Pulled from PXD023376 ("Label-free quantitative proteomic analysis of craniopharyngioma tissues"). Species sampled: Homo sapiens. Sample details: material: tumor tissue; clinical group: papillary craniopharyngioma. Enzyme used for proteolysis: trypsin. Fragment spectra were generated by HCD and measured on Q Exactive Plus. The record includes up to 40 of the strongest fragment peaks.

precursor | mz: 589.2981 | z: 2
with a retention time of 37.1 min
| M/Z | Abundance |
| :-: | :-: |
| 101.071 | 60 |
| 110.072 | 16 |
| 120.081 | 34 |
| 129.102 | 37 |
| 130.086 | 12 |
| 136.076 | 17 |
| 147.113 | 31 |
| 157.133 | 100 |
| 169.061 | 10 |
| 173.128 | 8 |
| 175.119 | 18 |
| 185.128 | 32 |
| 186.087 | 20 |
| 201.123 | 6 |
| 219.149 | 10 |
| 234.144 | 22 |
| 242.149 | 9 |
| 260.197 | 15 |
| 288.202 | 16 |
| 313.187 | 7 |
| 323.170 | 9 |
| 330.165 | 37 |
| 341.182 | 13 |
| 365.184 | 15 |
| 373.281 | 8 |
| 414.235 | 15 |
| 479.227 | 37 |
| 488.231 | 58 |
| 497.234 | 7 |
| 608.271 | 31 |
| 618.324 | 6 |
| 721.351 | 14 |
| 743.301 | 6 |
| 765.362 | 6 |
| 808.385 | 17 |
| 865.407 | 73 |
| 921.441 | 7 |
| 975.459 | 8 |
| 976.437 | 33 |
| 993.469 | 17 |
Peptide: ALQGSLENMSK
Chance of being right: 0.99
Other candidates: none in contention
Modified residues: none
Molecular formula: C48H84N14O18S
Error: +0.7 ppm
Intensity explained: 77%
Cleavages seen: 9 of 10
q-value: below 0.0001
Protein's organism: Homo sapiens
Measured neutral mass: 1176.582 Da
Order not shown by the fragments: A1-L2
Annotated peaks: 147.113 = y1, 234.144 = y2, 365.184 = y3, 479.227 = y4, 608.271 = y5, 721.351 = y6, 808.385 = y7, 865.407 = y8, 993.469 = y9, 497.234 = y9++, 185.128 = b2, 313.187 = b3, 129.102 = y1-H2O, 130.086 = y1-NH3, 975.459 = y9-H2O, 976.437 = y9-NH3, 488.231 = y9-H2O++, 157.133 = a2, 173.128 = SL-CO internal, 186.087 = QG internal, 201.123 = SL internal, 242.149 = LQ internal, 330.165 = SLE internal, 101.071 = immonium Q